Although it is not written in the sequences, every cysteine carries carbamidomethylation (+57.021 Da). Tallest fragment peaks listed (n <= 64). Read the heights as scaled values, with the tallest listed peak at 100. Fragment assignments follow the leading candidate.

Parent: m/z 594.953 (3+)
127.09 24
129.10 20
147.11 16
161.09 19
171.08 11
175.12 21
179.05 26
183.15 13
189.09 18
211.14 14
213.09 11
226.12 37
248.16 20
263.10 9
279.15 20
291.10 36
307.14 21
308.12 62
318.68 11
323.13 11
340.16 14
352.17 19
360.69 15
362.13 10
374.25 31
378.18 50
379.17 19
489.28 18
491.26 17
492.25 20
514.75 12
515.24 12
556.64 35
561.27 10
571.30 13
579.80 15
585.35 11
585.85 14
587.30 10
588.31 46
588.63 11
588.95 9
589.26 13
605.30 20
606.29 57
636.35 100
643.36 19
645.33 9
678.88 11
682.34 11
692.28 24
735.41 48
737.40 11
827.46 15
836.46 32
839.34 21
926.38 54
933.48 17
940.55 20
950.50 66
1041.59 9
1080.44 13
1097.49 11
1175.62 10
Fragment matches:
mz,ion
179.05,y(1) +C
692.28,y(5)
839.34,y(6) +F
926.38,y(7) +S
561.27,y(14)+++
189.09,b(2) +TS
587.30,b(6)
171.08,b(2)-H2O
161.09,a(2)
588.95,parent-H2O+++
Sequence: TSTSPIVK(carb)SFNRNEC
How sure: moderate, 75%
Precursor neutral mass: 1781.837 Da

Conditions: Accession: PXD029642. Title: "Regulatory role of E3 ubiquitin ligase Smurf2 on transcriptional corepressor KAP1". The sample is from Homo sapiens. Conditions of this sample: strain: HEK293T; material: cells; genotype: FLAG-KAP1 overexpression. Digested with trypsin. Spectra were recorded on Q Exactive using HCD fragmentation.